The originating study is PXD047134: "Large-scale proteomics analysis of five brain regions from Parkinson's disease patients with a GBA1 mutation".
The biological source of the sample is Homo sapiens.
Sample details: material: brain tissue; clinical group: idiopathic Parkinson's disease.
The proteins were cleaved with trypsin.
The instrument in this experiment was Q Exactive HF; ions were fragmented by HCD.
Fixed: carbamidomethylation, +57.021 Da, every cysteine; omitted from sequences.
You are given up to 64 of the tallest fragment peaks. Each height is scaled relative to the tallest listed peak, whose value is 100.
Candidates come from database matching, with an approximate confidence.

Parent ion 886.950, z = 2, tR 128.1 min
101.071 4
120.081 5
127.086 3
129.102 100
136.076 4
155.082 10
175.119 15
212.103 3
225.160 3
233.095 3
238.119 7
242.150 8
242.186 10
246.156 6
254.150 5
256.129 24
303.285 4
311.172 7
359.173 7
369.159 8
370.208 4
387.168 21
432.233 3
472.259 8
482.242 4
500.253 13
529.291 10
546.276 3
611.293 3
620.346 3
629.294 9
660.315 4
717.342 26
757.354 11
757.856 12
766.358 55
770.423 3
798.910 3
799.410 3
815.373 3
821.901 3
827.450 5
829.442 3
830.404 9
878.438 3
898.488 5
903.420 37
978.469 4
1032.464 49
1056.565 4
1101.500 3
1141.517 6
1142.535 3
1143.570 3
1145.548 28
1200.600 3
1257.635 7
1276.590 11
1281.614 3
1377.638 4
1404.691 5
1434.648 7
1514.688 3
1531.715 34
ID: LKPGTMIEWGNNWAR [99%]
Formula: C80H121N23O21S
Theoretical neutral mass: 1771.8828 Da
Explained intensity: 63%
Bond coverage: 14 of 14
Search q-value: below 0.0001
From protein: Protein NipSnap homolog 1 (NIPSNAP1, Q9BPW8)
Location: 192-206
Organism: Homo sapiens
Assigned peaks:
101.071 4 ?
120.081 5 ?
127.086 3 PG-CO internal
129.102 100 ?
136.076 4 ?
155.082 10 PG internal
175.119 15 y(1)
212.103 3 ?
225.160 3 b(2)-NH3
233.095 3 TM internal
238.119 7 PGT-H2O internal
242.150 8 ?
242.186 10 b(2)
246.156 6 y(2)
254.150 5 ?
256.129 24 PGT internal
303.285 4 ?
311.172 7 ?
359.173 7 ?
369.159 8 ?
370.208 4 ?
387.168 21 PGTM internal
432.233 3 y(3)
472.259 8 ?
482.242 4 ?
500.253 13 PGTMI internal
529.291 10 ?
546.276 3 y(4)
611.293 3 ?
620.346 3 ?
629.294 9 PGTMIE internal
660.315 4 y(5)
717.342 26 y(6)
757.354 11 y(13)-H2O^2
757.856 12 y(13)-H2O^2 13C
766.358 55 y(13)^2
770.423 3 ?
798.910 3 ?
799.410 3 ?
815.373 3 ?
821.901 3 y(14)-NH3^2
827.450 5 ?
829.442 3 ?
830.404 9 y(14)^2
878.438 3 prec-NH3^2
898.488 5 ?
903.420 37 y(7)
978.469 4 ?
1032.464 49 y(8)
1056.565 4 b(9)
1101.500 3 ?
1141.517 6 ?
1142.535 3 ?
1143.570 3 ?
1145.548 28 y(9)
1200.600 3 ?
1257.635 7 ?
1276.590 11 y(10)
1281.614 3 ?
1377.638 4 y(11)
1404.691 5 ?
1434.648 7 y(12)
1514.688 3 y(13)-NH3
1531.715 34 y(13)